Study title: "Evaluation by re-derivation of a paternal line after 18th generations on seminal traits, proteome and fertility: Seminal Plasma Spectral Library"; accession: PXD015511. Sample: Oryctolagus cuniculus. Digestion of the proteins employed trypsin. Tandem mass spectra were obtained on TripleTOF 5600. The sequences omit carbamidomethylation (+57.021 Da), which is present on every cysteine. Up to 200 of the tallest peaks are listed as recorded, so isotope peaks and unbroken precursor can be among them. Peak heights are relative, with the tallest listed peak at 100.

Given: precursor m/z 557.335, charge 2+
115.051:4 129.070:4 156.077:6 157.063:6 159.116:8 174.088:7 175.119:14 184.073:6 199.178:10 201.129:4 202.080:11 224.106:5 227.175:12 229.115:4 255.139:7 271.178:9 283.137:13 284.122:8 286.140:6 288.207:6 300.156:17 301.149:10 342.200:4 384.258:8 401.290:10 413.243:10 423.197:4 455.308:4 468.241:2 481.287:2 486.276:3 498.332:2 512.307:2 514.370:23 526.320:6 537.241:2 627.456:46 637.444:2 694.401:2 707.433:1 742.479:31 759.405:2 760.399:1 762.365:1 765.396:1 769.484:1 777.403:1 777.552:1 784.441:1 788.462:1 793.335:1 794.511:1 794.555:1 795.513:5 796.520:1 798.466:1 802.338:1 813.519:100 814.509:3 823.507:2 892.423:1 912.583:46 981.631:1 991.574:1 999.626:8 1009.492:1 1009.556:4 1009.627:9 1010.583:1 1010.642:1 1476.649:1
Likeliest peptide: NSVADLLLLR, firm
Modified residues: none; Intensity explained: 76%; Bonds covered: 9 of 9; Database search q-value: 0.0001; Source protein: Alpha-1-acid glycoprotein (ORM1, P25227); Position in protein: 114-123; Species: Oryctolagus cuniculus; Neutral mass: 1112.655 Da; Order taken from the database: none
Annotated peaks:
m/z 813.519: y7+
m/z 627.456: y5+
m/z 912.583: y8+
m/z 742.479: y6+
m/z 514.370: y4+
m/z 300.156: ADL internal
m/z 175.119: y1+
m/z 283.137: b3-H2O+
m/z 227.175: LL internal
m/z 202.080: b2+
m/z 413.243: ADLL internal
m/z 301.149: b3+
m/z 401.290: y3+
m/z 271.178: y2-NH3+
m/z 284.122: b3-NH3+
m/z 999.626: y9+
m/z 384.258: y3-NH3+
m/z 174.088: a2+
m/z 286.140: VAD internal
m/z 288.207: y2+
m/z 184.073: b2-H2O+
m/z 795.513: y7-H2O+
m/z 342.200: DLL internal
m/z 796.520: y7-H2O+ isotope